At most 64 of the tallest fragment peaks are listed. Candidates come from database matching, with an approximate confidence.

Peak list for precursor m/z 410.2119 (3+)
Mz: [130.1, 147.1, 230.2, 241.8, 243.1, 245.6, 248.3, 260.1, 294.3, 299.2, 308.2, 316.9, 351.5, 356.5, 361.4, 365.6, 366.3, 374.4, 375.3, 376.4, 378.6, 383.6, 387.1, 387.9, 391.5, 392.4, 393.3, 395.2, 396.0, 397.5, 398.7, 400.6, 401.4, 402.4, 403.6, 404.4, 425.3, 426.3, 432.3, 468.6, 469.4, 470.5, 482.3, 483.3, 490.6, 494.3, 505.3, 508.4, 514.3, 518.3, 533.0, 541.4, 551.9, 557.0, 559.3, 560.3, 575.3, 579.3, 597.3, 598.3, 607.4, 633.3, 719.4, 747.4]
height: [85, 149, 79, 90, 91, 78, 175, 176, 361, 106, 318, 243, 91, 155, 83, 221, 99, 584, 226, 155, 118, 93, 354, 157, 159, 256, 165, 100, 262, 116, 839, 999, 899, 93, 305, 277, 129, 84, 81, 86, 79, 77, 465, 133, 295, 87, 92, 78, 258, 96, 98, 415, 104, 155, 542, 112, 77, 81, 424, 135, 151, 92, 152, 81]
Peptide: FKELNDAYTK
Certainty: 99%
Other contenders: none
Error: +0.3 ppm
Intensity explained: 27%
Bond coverage: 5 of 9
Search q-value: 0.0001
Precursor neutral mass: 1227.614 Da
Order not fixed by the main ion series: K2-L4, A7-T9
Peak annotations:
  147.1 y1
  482.3 y4
  241.8 y4(2+)
  597.3 y5
  299.2 y5(2+)
  356.5 y6(2+)
  541.4 y9(2+)
  518.3 b4
  316.9 b5(2+)
  747.4 b6
  374.4 b6(2+)
  230.2 y2-H2O
  387.1 b3-H2O
  248.3 y2 or a2
  483.3 y4 iso1
  598.3 y5 iso1

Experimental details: Sample origin: Magallana gigas. Sample conditions: material: gill mitochondria; extract: phosphoprotein-enriched mitochondrial proteins. Proteins were digested with trypsin. Fragment tolerance: 0.5 m/z.